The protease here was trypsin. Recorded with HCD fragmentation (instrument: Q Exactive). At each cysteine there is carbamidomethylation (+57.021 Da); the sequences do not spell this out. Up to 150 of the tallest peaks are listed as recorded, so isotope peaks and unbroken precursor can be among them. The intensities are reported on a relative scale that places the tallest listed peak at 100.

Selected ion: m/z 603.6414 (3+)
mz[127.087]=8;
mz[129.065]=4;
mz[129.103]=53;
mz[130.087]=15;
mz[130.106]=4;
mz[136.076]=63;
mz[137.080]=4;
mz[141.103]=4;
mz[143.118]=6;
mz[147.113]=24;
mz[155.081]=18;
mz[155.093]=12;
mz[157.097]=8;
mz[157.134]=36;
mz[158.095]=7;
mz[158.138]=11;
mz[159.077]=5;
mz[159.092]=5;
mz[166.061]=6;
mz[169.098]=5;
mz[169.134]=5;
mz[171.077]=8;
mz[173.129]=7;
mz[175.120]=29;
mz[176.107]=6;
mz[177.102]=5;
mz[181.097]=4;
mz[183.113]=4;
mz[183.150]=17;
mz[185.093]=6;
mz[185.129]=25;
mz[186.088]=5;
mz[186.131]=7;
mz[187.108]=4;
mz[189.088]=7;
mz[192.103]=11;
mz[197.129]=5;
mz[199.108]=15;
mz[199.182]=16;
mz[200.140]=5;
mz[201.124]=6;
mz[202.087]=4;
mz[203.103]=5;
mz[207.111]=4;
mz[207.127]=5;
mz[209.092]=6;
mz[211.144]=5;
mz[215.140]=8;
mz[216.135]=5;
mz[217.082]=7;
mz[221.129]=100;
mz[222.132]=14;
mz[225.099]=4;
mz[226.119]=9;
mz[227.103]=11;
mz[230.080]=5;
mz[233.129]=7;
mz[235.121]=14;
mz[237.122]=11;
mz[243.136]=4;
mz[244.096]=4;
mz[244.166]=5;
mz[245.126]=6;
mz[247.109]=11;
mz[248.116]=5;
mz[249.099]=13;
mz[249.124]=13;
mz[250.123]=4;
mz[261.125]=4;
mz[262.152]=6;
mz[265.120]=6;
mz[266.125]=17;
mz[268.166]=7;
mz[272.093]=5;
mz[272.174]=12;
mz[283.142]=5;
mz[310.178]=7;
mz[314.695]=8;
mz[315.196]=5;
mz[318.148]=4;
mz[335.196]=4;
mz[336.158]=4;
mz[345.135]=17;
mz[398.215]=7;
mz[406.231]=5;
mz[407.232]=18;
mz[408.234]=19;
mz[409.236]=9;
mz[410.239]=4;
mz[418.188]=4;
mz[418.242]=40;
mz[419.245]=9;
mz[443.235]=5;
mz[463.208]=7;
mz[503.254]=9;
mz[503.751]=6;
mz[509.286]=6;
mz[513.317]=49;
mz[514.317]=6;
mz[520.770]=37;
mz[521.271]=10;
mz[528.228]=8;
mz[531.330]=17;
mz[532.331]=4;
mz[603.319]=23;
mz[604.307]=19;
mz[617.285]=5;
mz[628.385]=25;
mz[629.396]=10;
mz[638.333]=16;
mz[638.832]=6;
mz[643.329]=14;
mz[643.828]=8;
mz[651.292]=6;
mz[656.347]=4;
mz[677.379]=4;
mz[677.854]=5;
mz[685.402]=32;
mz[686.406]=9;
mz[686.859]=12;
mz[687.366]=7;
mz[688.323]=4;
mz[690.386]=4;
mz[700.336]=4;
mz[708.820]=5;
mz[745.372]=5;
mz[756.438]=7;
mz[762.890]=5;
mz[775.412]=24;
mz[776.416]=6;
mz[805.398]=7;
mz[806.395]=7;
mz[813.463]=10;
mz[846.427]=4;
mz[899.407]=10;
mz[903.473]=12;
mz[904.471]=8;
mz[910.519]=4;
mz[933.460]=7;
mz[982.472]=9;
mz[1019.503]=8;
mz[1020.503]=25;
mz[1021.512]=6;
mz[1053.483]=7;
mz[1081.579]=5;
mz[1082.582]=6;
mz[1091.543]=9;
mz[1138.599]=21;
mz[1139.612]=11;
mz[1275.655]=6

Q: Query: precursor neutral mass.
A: Neutral mass = 3 × (m/z − 1.00728) = 1807.902 Da.

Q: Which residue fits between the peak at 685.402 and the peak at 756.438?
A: Gap: 71.036 | Match: alanine (A) | Residue mass: 71.037

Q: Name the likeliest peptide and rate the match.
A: {"TFSTPHGGGGPGAGPIGVSR": "99%"}

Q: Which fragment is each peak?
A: {"175.120": "y1", "262.152": "y2", "418.242": "y4", "531.330": "y5", "628.385": "y6", "314.695": "y6++", "685.402": "y7", "756.438": "y8", "813.463": "y9", "407.232": "y9++", "910.519": "y10", "1081.579": "y13", "1138.599": "y14", "1275.655": "y15", "638.333": "y15++", "686.859": "y16++", "249.124": "b2", "336.158": "b3", "899.407": "b10", "1053.483": "b12", "158.095": "y1-NH3", "245.126": "y2-NH3", "513.317": "y5-H2O", "677.854": "y16-H2O++", "318.148": "b3-H2O", "221.129": "a2", "186.088": "int(GAG)", "226.119": "int(PGA)", "268.166": "int(GPI)", "283.142": "int(GPGA)", "463.208": "int(PHGGGG)", "222.132": "a2 M+1", "315.196": "y6++ M+1", "419.245": "y4 M+1", "514.317": "y5-H2O M+1", "532.331": "y5 M+1", "638.832": "y15++ M+1", "686.406": "y7 M+1", "687.366": "y16++ M+1", "1082.582": "y13 M+1", "1139.612": "y14 M+1"}

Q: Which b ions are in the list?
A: b2, b3, b10 and b12.

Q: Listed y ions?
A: y1, y2, y4, y5, y6, y7, y8, y9, y10, y13, y14, y15 and y16.

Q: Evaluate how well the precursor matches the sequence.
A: Compared with the calculated m/z (603.6395), the error amounts to +3.2 ppm.

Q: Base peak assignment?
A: The signal at m/z 221.129 corresponds to a2, namely the first 2 residues (TF), charge 1+, minus CO.